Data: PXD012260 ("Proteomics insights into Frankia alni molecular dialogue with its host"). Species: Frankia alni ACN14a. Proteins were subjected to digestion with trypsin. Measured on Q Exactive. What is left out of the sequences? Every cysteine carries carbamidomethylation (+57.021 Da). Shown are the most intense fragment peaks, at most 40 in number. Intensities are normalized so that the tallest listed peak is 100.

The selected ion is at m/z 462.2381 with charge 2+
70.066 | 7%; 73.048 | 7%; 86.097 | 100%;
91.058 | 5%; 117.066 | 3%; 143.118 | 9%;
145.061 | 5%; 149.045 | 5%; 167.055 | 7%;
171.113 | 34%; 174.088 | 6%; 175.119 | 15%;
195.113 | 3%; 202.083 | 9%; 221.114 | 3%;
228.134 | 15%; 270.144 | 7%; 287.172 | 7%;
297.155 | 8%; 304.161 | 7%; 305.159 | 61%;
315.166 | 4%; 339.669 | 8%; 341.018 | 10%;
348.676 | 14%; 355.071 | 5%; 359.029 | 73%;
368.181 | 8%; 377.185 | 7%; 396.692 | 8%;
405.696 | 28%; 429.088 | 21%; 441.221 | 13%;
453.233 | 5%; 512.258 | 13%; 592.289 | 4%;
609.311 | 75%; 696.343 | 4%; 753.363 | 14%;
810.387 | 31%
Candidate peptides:
1) LGGSPAHER | 0.99
Mods: none; Chemical formula: C38H62N14O13; Calculated monoisotopic mass: 922.4621 Da; Intensity explained: 77%; Protein: Large ribosomal subunit protein bL17 (rplQ, Q0RRP2); Location: 10-18; Protein's organism: Frankia alni; Observed mass: 922.462 Da; Order taken from the database: none
Annotated peaks: 70.066 immonium P; 86.097 immonium L/I; 117.066 internal GS-CO; 143.118 a2+; 145.061 internal GS; 171.113 b2+; 175.119 y1+; 202.083 internal GGS; 228.134 b3+; 287.172 a4+; 297.155 b4-H2O+; 304.161 y2+; 305.159 y5++; 315.166 b4+; 339.669 y6-H2O++; 348.676 y6++; 368.181 y7-H2O++; 377.185 y7++; 396.692 y8-H2O++; 405.696 y8++; 441.221 y3+; 453.233 p-H2O++; 512.258 y4+; 592.289 y5-NH3+; 609.311 y5+; 696.343 y6+; 753.363 y7+; 810.387 y8+